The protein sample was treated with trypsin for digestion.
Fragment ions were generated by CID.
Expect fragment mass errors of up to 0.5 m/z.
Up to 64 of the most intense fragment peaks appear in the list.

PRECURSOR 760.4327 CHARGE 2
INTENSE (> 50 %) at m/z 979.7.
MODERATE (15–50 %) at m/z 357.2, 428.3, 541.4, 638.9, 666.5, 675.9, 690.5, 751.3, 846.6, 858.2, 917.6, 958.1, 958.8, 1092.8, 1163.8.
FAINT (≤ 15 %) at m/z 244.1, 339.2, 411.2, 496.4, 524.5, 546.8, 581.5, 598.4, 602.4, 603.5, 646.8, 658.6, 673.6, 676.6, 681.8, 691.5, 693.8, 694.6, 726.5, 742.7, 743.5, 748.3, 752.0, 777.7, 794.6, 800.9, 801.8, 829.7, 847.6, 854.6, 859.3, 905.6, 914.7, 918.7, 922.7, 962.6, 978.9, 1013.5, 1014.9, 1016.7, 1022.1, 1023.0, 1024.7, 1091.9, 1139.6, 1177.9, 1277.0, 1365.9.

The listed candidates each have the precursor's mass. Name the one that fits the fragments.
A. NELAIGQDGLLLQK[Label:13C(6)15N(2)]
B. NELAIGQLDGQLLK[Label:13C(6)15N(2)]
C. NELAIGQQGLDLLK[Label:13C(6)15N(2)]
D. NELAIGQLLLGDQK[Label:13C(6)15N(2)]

C, NELAIGQQGLDLLK[Label:13C(6)15N(2)]. How many b and y ions does each candidate match? 15 for A, 17 for B, 20 for C and 16 for D.

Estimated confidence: almost certain
Assignments:
  244.1 b2+
  339.2 b3-H2O+
  357.2 b3+
  411.2 b4-NH3+
  428.3 b4+
  496.4 y4+
  524.5 b5-NH3+
  541.4 b5+
  581.5 b6-NH3+
  598.4 b6+
  638.9 y12++
  666.5 y6+
  726.5 b7+
  751.3 p-H2O++
  794.6 y7+
  854.6 b8+
  905.6 y8-NH3+
  922.7 y8+
  962.6 y9-NH3+
  979.7 y9+
  1024.7 b10+
  1092.8 y10+
  1139.6 b11+
  1163.8 y11+
  1277.0 y12+
  1365.9 b13+